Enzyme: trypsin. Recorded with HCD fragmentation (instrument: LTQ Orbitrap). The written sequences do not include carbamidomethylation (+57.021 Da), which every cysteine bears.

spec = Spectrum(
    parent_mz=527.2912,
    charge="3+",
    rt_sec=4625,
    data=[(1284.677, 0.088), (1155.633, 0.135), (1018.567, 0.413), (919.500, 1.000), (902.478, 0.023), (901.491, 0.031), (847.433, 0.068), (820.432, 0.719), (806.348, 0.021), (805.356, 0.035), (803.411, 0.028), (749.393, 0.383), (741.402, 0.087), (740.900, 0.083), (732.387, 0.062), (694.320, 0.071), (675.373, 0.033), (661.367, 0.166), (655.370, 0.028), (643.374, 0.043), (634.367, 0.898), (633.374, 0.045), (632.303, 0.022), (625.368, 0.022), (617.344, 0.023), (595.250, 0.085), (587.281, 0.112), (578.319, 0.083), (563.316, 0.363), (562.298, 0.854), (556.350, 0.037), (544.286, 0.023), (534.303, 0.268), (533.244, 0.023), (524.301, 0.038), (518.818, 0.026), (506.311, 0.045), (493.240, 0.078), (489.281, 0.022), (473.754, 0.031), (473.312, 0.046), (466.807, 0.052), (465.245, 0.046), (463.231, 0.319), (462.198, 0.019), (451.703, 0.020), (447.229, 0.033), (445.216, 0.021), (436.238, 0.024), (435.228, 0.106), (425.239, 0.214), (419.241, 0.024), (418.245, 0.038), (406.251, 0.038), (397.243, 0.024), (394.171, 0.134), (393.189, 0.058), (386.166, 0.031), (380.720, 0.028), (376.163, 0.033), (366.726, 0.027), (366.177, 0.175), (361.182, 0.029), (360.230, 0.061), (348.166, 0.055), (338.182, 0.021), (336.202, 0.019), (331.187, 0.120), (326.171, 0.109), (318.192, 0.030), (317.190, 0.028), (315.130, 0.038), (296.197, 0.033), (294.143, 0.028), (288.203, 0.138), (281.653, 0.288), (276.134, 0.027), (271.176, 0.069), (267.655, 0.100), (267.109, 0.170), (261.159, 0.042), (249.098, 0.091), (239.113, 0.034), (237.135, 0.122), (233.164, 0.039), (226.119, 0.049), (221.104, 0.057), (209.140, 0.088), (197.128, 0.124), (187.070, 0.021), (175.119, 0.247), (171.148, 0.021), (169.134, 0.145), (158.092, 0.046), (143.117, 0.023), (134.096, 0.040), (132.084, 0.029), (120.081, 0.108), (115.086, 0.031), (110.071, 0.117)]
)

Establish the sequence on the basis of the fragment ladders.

Taking the precursor at m/z 527.2912 with its charge of 3+, we get a neutral mass of 1578.852 Da.

The y-ion series, read from the C-terminus, with a start of 19.018 (water plus a proton):
y1 175.119: +156.101 = R
y2 288.203: +113.084 = L/I
y4 506.311: +218.108 = a gap that fits A + F (order open)
y ion 634.367: +128.056 = a gap that fits Q, or A + G (order open)
y ion 749.393: +115.026 = D
y ion 820.432: +71.039 = A
y ion 919.500: +99.068 = V
y ion 1018.567: +99.067 = V
y ion 1155.633: +137.066 = H
y ion 1284.677: +129.044 = E
Mass difference, last y ion to MH+: 295.18 = residues not identified by this step

b ladder, starting at 1.007 for a proton, read from the N-terminus:
b2 197.128: +196.121 = a gap that fits P + V (order open)
b3 296.197: +99.069 = V
b4 425.239: +129.042 = E
b5 562.298: +137.059 = H
b6 661.367: +99.069 = V

Combined: <196.121>VEHVVAD<128.056><218.108>LR. These steps give only the mass of each gap. L = Leu or Ile.

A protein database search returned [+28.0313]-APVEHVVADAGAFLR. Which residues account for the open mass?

196.121 Da is [+28.0313]-AP, whose residues add up to 196.121.
128.056 Da is AG, whose residues add up to 128.059.
218.108 Da is AF, whose residues add up to 218.106.
Its calculated mass is 1578.852 Da, and the precursor gives 1578.852.

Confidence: 0.90
Peak labels: Imm-H 110.071, Imm-F 120.081, y1-NH3 158.092, a2 169.134, y1 175.119, int. AD 187.070, b2 197.128, int. HV-CO 209.140, int. FL-CO 233.164, int. HV 237.135, int. EH-CO 239.113, int. EH-H2O 249.098, int. FL 261.159, int. EH 267.109, y2-NH3 271.176, int. GAF 276.134, b5++ 281.653, y2 288.203, b3 296.197, int. ADAG 315.130, int. PVE 326.171, b6++ 331.187, int. HVV 336.202, int. VEH-H2O 348.166, int. VEH 366.177, b7++ 380.720, a4 397.243, y3-NH3 418.245, b4 425.239, int. PVEH 463.231, int. VEHV 465.245, b9++ 473.754, y4-NH3 489.281, y4 506.311, a5 534.303, b5-H2O 544.286, b5 562.298, y11++ 578.319, y6-NH3 617.344, a6 633.374, y6 634.367, b6 661.367, y14-NH3++ 732.387, y14++ 740.900, y14++ isotope 741.402, y7 749.393, y8-NH3 803.411, y8 820.432, y9-H2O 901.491, y9-NH3 902.478, y9 919.500, y10 1018.567, y11 1155.633, y12 1284.677